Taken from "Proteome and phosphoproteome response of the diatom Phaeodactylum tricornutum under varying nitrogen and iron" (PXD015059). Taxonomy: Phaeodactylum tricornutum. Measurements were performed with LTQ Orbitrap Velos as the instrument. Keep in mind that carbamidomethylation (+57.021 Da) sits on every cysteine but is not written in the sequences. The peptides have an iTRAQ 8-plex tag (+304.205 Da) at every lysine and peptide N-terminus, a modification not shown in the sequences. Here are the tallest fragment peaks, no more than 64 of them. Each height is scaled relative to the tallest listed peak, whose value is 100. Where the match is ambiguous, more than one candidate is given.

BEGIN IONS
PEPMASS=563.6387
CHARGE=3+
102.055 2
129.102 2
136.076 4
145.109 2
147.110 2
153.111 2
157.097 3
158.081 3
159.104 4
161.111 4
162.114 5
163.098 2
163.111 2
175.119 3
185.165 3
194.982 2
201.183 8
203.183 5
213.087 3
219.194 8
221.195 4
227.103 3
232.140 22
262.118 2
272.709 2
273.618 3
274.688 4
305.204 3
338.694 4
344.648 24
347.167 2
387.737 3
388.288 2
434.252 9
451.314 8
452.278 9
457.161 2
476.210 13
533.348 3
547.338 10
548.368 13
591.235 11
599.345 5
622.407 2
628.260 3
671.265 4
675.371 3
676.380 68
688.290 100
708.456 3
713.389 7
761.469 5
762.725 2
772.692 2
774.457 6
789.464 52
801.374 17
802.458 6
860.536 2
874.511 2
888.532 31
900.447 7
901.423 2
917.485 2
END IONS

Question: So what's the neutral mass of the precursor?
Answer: In daltons, 1687.894, from (m/z − 1.00728) × 3.

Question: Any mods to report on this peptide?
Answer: The answer is no.

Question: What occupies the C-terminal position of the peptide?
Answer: It is arginine (R).

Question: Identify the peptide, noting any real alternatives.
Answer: ELEIVIPDEDGR
Confidence: 99%

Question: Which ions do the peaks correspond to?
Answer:
102.055 imm E
175.119 y1
213.087 int. PD
232.140 y2
344.648 y6^2
347.167 y3
434.252 b1
457.161 int. PDED
476.210 y4
547.338 b2
591.235 y5
671.265 y6-NH3
676.380 b3
688.290 y6
761.469 a4
789.464 b4
801.374 y7
860.536 a5
888.532 b5
900.447 y8

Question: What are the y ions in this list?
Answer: y1, y2, y3, y4, y5, y6, y7 and y8.